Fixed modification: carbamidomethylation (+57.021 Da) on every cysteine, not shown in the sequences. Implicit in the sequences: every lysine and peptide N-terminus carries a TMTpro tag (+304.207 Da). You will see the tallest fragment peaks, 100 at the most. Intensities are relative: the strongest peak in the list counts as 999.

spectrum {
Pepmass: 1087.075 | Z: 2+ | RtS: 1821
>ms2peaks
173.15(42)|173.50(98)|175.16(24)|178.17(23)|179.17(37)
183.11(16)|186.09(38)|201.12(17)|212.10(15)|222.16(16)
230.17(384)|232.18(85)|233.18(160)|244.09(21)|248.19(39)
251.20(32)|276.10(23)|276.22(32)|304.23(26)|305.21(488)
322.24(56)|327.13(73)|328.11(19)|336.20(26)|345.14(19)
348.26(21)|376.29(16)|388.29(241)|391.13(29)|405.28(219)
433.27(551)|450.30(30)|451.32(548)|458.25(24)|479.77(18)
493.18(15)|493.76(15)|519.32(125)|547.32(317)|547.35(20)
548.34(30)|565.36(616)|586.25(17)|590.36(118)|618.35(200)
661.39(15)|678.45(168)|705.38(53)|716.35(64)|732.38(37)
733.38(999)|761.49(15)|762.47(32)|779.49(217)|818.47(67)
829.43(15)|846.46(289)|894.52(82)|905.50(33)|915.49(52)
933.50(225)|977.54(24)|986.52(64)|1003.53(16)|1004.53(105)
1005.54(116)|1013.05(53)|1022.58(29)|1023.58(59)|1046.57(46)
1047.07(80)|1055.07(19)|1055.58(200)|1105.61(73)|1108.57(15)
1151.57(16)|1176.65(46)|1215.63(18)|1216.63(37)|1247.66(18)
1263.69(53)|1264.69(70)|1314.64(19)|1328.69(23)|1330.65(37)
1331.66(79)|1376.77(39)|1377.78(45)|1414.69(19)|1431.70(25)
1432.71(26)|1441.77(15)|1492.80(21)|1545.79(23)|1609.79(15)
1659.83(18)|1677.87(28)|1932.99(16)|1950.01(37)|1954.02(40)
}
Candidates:
#1 QNADISAM(ox)QDTINK: 99%
Modifications: oxidation on M8
Calculated mass: 2172.1342 Da
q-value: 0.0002
Species: Rattus norvegicus
Observed mass: 2172.135 Da
Fragment assignments:
internal-IS-H2O: 183.11
internal-NA: 186.09
internal-IS: 201.12
internal-QD: 244.09
internal-M(ox)Q: 276.10
tag ion: 305.21
internal-QDT-H2O: 327.13
internal-QDT: 345.14
internal-M(ox)QD: 391.13
a_1: 405.28
b_1: 433.27
y_1: 451.32
a_2: 519.32
b_2: 547.32
y_2-H2O: 547.35
y_2-NH3: 548.34
y_2: 565.36
a_3: 590.36
b_3: 618.35
y_3: 678.45
a_4: 705.38
b_4-NH3: 716.35
b_4: 733.38
y_4-H2O: 761.49
y_4-NH3: 762.47
y_4: 779.49
a_5: 818.47
b_5-NH3: 829.43
b_5: 846.46
y_5: 894.52
a_6: 905.50
b_6-H2O: 915.49
b_6: 933.50
b_7-H2O: 986.52
b_7: 1004.53
b_7 isotope: 1005.54
y_6: 1022.58
precursor-CH4SO++: 1055.07
y_7-CH4SO: 1105.61
b_8: 1151.57
y_8-CH4SO: 1176.65
b_9-CH4SO: 1215.63
y_9-CH4SO: 1263.69
y_9-CH4SO isotope: 1264.69
b_10-CH4SO: 1330.65
y_10-CH4SO: 1376.77
y_10-CH4SO isotope: 1377.78
b_11-CH4SO: 1431.70
b_11-CH4SO isotope: 1432.71

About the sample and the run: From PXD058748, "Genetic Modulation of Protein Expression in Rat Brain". Sample source (organism): Rattus norvegicus. Digestion of the proteins employed trypsin. The instrument was Orbitrap Fusion, and the fragmentation method was HCD.